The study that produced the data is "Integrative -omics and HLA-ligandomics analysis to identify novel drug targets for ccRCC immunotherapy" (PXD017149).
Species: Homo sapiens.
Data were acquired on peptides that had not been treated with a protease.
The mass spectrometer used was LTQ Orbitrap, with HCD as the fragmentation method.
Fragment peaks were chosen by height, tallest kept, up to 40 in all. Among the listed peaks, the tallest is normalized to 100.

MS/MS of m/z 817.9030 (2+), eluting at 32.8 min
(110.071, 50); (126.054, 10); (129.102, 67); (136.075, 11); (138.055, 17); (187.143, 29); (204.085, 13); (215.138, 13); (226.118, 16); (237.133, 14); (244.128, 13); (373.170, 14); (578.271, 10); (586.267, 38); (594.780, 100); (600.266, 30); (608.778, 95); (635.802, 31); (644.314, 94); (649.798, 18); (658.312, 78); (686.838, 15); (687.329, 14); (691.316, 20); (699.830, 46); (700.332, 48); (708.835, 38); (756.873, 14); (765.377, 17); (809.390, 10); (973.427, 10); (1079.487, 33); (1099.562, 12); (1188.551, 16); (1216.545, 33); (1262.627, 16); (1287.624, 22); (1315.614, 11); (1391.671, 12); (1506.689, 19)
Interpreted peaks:
110.071,imm(H)
136.075,imm(Y)
187.143,int. TL-CO
215.138,int. TL
226.118,b2-H2O
237.133,int. HV
244.128,b2
373.170,b3
600.266,b10-NH3(2+)
608.778,b10(2+)
649.798,b11-NH3(2+)
658.312,b11(2+)
687.329,y12-H2O(2+)
699.830,b12-H2O(2+)
700.332,b12-H2O(2+) isotope
708.835,b12(2+)
765.377,b13(2+)
809.390,parent-NH3(2+)
1079.487,b9
1099.562,y10
1188.551,a10
1216.545,b10
1262.627,y11
1287.624,a11
1315.614,b11
1391.671,y12
1506.689,y13
ID: KDEYACRVNHVTLS, 99%
PTMs: none; Formula: C69H111N21O23S; Theoretical neutral mass: 1633.7882 Da; Intensity explained: 62%; Protein's organism: Homo sapiens; Precursor neutral mass: 1633.791 Da